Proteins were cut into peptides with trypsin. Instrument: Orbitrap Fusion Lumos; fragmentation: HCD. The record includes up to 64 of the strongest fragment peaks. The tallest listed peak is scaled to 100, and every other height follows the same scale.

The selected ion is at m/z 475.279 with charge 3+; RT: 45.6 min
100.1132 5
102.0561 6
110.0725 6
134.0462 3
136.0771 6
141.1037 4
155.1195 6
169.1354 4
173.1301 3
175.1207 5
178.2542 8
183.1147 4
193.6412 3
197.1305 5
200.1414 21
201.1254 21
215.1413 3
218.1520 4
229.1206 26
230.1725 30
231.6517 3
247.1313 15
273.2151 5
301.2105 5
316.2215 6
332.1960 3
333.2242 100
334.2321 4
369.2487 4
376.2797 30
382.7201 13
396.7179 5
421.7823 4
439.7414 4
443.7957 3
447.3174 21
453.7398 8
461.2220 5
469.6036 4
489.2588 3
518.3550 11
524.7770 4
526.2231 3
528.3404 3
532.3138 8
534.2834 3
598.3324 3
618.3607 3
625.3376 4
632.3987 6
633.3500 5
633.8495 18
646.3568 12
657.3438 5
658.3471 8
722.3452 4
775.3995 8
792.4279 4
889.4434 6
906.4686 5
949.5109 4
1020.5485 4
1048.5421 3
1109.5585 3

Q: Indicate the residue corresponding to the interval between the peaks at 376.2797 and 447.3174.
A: Delta = 71.0377; match: alanine (A) (residue mass 71.0371).

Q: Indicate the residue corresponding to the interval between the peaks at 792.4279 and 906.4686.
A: Between the peaks lies a gap of 114.0407, matching asparagine (N), for which the residue mass is 114.0429.

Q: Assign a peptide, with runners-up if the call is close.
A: [TMT6plex]-RYNENAAK[TMT6plex]
Confidence in the match: confident, 99%
Alternatives: none

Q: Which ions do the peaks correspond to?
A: 102.0561 -> imm. E; 136.0771 -> imm. Y; 193.6412 -> b1++; 230.1725 -> tag ion; 332.1960 -> b3++; 376.2797 -> y1; 396.7179 -> b4++; 447.3174 -> y2; 453.7398 -> b5++; 469.6036 -> precursor-NH3+++; 489.2588 -> b6++; 518.3550 -> y3; 524.7770 -> b7++; 532.3138 -> b2-NH3; 632.3987 -> y4; 646.3568 -> b3-NH3; 775.3995 -> b4-NH3; 792.4279 -> b4; 889.4434 -> b5-NH3; 906.4686 -> b5; 1020.5485 -> y7-H2O; 1048.5421 -> b7

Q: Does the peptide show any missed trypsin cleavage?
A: It contains 1, located after R1.

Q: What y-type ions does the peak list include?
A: y1, y2, y3 and y4.

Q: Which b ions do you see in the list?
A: b1, b3, b4, b5, b6 and b7.